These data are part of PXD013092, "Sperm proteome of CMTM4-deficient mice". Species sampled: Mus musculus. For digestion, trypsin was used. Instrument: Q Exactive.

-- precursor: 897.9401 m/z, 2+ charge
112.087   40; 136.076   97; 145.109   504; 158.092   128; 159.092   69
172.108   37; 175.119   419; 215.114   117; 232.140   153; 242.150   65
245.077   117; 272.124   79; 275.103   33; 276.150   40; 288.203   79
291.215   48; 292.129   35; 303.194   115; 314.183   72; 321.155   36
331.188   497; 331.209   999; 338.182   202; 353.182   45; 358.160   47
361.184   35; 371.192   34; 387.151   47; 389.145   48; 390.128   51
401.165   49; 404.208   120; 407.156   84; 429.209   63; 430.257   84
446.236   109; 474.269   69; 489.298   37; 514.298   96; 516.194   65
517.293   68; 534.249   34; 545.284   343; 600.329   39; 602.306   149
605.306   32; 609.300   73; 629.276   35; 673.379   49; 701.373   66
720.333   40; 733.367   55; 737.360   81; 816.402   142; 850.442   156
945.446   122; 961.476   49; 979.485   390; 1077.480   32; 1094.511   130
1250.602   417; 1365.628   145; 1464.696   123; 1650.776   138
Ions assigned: 112.087 is imm(R-NH3) | 136.076 is imm(Y) | 145.109 is intact tag | 158.092 is y1-NH3 | 159.092 is imm(W) | 175.119 is y1 | 215.114 is y2-NH3 | 232.140 is y2 | 242.150 is IQ internal | 245.077 is DE internal | 272.124 is VDG internal | 292.129 is QY internal | 303.194 is a1 | 314.183 is y3-NH3 | 331.188 is b1 | 331.209 is y3 | 353.182 is EIQ-H2O internal | 358.160 is DEI internal | 371.192 is EIQ internal | 387.151 is DGVD internal | 401.165 is GVDE internal | 407.156 is QYD internal | 429.209 is y4-NH3 | 430.257 is b2 | 446.236 is y4 | 517.293 is a3 | 545.284 is b3 | 602.306 is b4 | 609.300 is y5 | 673.379 is a5 | 701.373 is b5 | 720.333 is y6-NH3 | 737.360 is y6 | 816.402 is b6 | 850.442 is y7 | 945.446 is b7 | 961.476 is y8-H2O | 979.485 is y8 | 1077.480 is y9-NH3 | 1094.511 is y9 | 1250.602 is y11 | 1365.628 is y12
Hits:
#1 [+144.1021]-WVDGVDEIQYDVGR (99%)
Theoretical neutral mass: 1793.8706 Da
Error: -2.8 ppm
Explained intensity: 82%
Bond coverage: 13 of 13
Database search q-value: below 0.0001
Source protein: Syntaxin-16 (Stx16, Q8BVI5)
Location: 78-91
Protein's organism: Mus musculus
Order not shown by the fragments: none